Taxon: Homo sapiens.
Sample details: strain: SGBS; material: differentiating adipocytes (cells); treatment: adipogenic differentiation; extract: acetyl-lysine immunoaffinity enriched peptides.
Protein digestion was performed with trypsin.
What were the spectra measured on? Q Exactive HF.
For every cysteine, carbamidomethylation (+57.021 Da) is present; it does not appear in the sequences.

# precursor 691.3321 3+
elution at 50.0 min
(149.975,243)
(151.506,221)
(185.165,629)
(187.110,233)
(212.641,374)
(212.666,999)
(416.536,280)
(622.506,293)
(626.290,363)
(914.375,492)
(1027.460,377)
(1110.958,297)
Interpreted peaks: 626.290 y5; 914.375 y7 +CQ; 1027.460 y8 +I; 185.165 a2
Possible identities:
1. VLGGSFADQK[+42.0106]ICQGCPHR 50%
2. [+42.0106]-VLGGSFADQKICQGCPHR 5%
Positional isomers that this scan does not fully resolve.
Precursor neutral mass: 2070.974 Da